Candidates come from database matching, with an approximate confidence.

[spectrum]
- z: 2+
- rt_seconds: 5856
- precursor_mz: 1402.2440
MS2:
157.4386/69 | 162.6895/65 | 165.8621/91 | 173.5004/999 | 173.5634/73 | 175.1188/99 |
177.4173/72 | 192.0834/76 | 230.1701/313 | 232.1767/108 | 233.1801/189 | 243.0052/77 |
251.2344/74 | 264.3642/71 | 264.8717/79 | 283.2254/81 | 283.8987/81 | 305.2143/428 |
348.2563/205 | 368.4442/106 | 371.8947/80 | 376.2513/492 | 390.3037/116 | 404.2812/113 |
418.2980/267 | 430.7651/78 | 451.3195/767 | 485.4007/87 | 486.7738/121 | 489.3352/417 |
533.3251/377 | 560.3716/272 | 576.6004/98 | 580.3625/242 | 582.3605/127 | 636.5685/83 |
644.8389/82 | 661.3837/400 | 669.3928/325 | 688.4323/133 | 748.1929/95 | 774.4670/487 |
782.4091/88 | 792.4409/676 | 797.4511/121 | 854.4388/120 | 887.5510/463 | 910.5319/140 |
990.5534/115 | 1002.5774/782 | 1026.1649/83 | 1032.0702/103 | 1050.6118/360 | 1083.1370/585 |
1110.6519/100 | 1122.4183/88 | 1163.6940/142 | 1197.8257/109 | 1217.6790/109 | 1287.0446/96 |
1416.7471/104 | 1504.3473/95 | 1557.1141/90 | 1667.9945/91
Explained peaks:
  305.2143 tag ion
  348.2563 a1
  376.2513 b1
  451.3195 y1
  489.3352 b2
  560.3716 b3
  582.3605 y2
  669.3928 y3
  688.4323 b4
  797.4511 y4
  910.5319 y5
  990.5534 b7
  1110.6519 y7
  1217.6790 b9
ID: (tmtpro)-AIAQSQSVQESMESLLQSMK(tmtpro) (99%)
Chemical formula: C106[13C]14H205N27[15N]4O40S2; Calculated mass: 2802.4753 Da; Share of listed intensity explained: 28%; Backbone bonds with an ion: 12 of 19; Protein match: Microtubule-actin cross-linking factor 1 (Macf1, D3ZHV2); Residues: 2043-2062; Organism: Rattus norvegicus; Precursor neutral mass: 2802.473 Da

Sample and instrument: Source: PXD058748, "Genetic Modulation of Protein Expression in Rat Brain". Sample source (organism): Rattus norvegicus. Experimental condition: material: whole brain. Proteins were proteolysed with trypsin. The instrument in this experiment was Orbitrap Fusion; ions were fragmented by HCD.